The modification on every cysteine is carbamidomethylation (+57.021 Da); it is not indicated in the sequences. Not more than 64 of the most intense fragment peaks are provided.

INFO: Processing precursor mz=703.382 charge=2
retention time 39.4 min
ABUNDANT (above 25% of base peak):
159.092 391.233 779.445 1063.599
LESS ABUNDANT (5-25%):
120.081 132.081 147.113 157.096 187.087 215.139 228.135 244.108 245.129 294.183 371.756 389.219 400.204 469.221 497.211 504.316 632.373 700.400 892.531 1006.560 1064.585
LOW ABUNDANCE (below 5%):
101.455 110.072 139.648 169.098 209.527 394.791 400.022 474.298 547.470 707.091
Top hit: VGWGNIFQLPFK
Confidence: almost certain, 99%
Modified residues: none | Molecular formula: C70H100N16O15 | Monoisotopic mass: 1404.7554 Da | Neutral mass: 1404.749 Da
Explained peaks: y1 147.113 | y2 294.183 | y3 391.233 | y4 504.316 | y5 632.373 | y6 779.445 | y7 892.531 | y8 1006.560 | y9 1063.599 | b2 157.096 | b4 400.204 | b5-NH3 497.211 | internal NI 228.135 | internal GW 244.108 | internal PF 245.129 | internal IFQ 389.219 | imm F 120.081 | imm W 159.092

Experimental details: The sample comes from Homo sapiens. Sample conditions: run type: fraction series; strain: Hep3B; material: cells; health: hepatocellular carcinoma; method: Q Exactive, data-dependent LC-MS/MS; fraction: fraction 22. How were the ions fragmented? By HCD.